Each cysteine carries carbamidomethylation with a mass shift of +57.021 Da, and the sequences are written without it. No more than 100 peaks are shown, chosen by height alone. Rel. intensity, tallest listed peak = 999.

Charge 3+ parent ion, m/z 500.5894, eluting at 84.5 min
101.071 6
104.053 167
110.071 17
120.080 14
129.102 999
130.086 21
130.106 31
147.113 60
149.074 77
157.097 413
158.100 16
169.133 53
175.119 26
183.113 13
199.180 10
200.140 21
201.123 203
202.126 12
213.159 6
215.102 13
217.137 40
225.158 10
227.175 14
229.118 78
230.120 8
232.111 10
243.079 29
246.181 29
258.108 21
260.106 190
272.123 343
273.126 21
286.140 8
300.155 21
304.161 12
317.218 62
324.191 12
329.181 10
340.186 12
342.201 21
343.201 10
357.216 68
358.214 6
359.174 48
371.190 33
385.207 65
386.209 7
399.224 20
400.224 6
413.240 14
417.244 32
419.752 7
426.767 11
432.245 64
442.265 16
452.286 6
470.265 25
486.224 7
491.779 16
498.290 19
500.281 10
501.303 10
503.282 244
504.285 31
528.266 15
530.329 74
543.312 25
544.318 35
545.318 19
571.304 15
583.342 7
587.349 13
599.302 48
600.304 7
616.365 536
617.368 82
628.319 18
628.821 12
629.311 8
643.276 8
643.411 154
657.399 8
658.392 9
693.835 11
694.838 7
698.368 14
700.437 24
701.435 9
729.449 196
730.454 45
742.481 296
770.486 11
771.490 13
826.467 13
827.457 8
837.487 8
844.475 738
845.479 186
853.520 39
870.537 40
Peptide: LMDDTSHIDAILR
Probability: 90%
PTMs: none
Formula: C63H106N18O22S
Precursor error: +0.9 ppm
Explained intensity: 6%
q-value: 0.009
Precursor neutral mass: 1498.746 Da
Stretches of unproven order: D3-S6, D9-L12
Labelled peaks: 104.05 is M immonium | 110.07 is H immonium | 175.12 is y1 | 217.14 is a2 | 342.20 is y6-NH3 2+ | 587.35 is y5 | 628.32 is y11 2+ | 628.82 is y11 2+ isotope | 693.84 is y12 2+ | 700.44 is y6 | 701.44 is y6 isotope | 837.49 is y7
Further peaks fit a co-eluting peptide: GVDILADAVK/2 at m/z 500.79, with 147.11 is y1 | 157.10 is b2 | 246.18 is y2 | 272.12 is b3 | 317.22 is y3 | 385.21 is b4 | 432.25 is y4 | 498.29 is b5 | 503.28 is y5 | 616.37 is y6 | 729.45 is y7 | 844.48 is y8

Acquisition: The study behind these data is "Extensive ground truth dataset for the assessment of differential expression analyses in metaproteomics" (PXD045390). The protease here was trypsin. The instrument in this experiment was Orbitrap Exploris 480; ions were fragmented by HCD.